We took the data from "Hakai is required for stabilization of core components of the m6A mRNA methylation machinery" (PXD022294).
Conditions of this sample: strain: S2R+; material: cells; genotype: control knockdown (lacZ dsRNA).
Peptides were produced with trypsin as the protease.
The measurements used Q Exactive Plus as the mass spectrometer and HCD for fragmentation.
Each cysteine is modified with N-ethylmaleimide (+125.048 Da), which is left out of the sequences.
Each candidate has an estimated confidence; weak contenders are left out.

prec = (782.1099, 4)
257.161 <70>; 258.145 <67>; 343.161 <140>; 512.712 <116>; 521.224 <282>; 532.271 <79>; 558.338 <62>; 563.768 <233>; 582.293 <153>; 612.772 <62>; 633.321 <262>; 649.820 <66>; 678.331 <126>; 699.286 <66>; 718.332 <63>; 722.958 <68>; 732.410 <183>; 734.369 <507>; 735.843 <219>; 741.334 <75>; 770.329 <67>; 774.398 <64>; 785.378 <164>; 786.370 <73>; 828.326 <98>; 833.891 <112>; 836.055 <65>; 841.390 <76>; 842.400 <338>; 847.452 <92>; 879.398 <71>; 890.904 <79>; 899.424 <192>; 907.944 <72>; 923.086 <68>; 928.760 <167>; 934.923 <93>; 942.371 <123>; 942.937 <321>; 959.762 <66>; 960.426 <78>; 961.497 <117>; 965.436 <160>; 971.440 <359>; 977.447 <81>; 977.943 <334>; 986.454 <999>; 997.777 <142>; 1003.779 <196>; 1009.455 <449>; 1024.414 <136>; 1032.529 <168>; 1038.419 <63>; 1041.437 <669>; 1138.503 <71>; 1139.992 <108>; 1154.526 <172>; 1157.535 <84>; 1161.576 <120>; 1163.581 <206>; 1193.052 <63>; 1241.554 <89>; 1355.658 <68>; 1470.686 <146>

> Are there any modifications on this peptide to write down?
None.

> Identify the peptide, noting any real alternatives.
1. VNEFNHANDISSNNVDGHEANITTEQQK (0.99)

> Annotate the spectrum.
- y2-H2O, 257.161
- y2-NH3, 258.145
- b3, 343.161
- b9-NH3^2+, 512.712
- b9^2+, 521.224
- y4, 532.271
- b11-NH3^2+, 612.772
- y5, 633.321
- y11^2+, 649.820
- y12^2+, 678.331
- y6, 734.369
- y13^2+, 735.843
- b6, 741.334
- b14-NH3^2+, 770.329
- y14^2+, 785.378
- y15-NH3^2+, 833.891
- y23^3+, 841.390
- y15^2+, 842.400
- y7, 847.452
- y24^3+, 879.398
- y16-NH3^2+, 890.904
- y16^2+, 899.424
- y17^2+, 942.937
- y8, 961.497
- y26^3+, 971.440
- y18-H2O^2+, 977.447
- y18-NH3^2+, 977.943
- y18^2+, 986.454
- y27^3+, 1009.455
- b9-NH3, 1024.414
- y9, 1032.529
- b9, 1041.437
- b21^2+, 1139.992
- b10, 1154.526
- y21^2+, 1157.535
- y10, 1161.576
- y22^2+, 1193.052
- b11, 1241.554
- y12, 1355.658
- y13, 1470.686

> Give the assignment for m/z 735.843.
The signal at m/z 735.843 is annotated y13^2+: the last 13 residues (DGHEANITTEQQK), charge 2+.

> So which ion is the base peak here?
That's y18^2+ at m/z 986.454, in other words the last 18 residues (SSNNVDGHEANITTEQQK), charge 2+.